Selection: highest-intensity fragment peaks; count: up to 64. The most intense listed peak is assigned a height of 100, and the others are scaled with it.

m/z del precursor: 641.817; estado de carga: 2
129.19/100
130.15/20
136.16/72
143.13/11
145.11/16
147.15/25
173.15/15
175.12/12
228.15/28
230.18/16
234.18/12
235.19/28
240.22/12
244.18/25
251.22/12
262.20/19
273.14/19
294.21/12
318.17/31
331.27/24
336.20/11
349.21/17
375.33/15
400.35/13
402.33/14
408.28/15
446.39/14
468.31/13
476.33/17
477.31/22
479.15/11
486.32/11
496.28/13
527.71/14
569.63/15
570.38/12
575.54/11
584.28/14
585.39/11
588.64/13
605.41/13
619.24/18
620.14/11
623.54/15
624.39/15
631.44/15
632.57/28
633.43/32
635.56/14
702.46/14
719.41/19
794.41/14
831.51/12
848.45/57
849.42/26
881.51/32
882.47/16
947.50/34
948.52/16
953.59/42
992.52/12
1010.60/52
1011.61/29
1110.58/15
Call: (cam)-SKESYGQALDK - very likely, 85%
Mods: carbamidomethylation on the N-terminus
Molecular formula: C54H87N15O21
Calculated mass: 1281.6201 Da
Source protein: 14-3-3 domain-containing protein (A0A913XG32)
Species: Exaiptasia diaphana
Measured neutral mass: 1281.619 Da
Residues whose order the peaks leave open: G6-Q7
Fragment annotation:
129.19	y1-H2O+
136.16	imm(Y)
145.11	b1+
147.15	y1+
244.18	y2-H2O+
262.20	y2+
273.14	b2+
375.33	y3+
402.33	b3+
446.39	y4+
631.44	y6+
794.41	y7+
881.51	y8+
882.47	y8+ M+1
992.52	y9-H2O+
1010.60	y9+
1011.61	y9+ M+1

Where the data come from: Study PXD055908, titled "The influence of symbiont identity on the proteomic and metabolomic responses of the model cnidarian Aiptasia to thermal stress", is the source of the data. Source species: Exaiptasia diaphana. Sample details: material: host tissue fraction (symbionts removed). Enzyme used for proteolysis: trypsin. Tandem mass spectra were obtained on Orbitrap Fusion Lumos by means of HCD fragmentation. Fragment masses are of low resolution, good to about 0.5 m/z.